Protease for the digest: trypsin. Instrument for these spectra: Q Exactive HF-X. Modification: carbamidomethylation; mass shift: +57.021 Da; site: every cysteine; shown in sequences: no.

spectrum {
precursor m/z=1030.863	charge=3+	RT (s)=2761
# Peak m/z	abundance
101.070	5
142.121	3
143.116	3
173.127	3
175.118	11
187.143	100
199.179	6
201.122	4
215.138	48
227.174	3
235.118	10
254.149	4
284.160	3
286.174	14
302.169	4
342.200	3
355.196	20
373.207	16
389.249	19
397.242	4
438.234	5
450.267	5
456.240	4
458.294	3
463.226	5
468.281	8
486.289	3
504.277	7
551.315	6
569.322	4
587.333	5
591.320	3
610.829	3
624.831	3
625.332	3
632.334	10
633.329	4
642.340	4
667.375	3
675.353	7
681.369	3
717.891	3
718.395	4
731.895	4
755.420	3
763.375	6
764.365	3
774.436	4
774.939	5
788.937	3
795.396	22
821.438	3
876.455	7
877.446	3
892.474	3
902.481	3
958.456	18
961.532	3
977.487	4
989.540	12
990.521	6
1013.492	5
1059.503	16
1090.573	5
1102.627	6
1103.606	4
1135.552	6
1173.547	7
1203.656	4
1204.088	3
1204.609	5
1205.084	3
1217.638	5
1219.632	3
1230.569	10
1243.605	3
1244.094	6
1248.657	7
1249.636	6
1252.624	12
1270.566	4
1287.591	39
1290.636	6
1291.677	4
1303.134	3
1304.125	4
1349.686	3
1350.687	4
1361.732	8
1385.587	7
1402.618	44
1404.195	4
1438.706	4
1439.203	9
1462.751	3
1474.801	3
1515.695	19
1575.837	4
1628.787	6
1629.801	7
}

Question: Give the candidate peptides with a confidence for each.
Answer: TIASLTPHLDKGDILIDGGNTYYQDTIR [confident, 99%]

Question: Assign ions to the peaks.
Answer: 101.070 imm. Q, 173.127 int SL-CO, 175.118 y1, 187.143 a2, 199.179 int IL-CO, 201.122 int SL, 215.138 b2, 227.174 int IL, 235.118 int PH, 284.160 int SLT-H2O, 286.174 b3, 302.169 int SLT, 342.200 int DIL, 355.196 b4-H2O, 373.207 b4, 389.249 y3, 458.294 a5, 463.226 int PHLD, 468.281 b5-H2O, 486.289 b5, 504.277 y4, 569.322 b6-H2O, 587.333 b6, 591.320 int PHLDK, 632.334 y5, 675.353 b13++, 731.895 b14++, 795.396 y6, 821.438 b8, 902.481 b17++, 958.456 y7, 1059.503 y8, 1135.552 y20++, 1173.547 y9, 1204.088 y21++, 1217.638 b12-NH3, 1230.569 y10, 1243.605 y22-H2O++, 1244.094 y22-NH3++, 1252.624 y22++, 1270.566 y11-NH3, 1287.591 y11, 1303.134 y23++, 1349.686 b13, 1350.687 y24-H2O++, 1385.587 y12-NH3, 1402.618 y12, 1438.706 y26++, 1439.203 y26++ M+1, 1515.695 y13, 1628.787 y14, 1629.801 y14 M+1

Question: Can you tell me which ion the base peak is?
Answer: The ion observed at m/z 187.143 is a2. It represents the first 2 residues (TI), charge 1+, minus CO.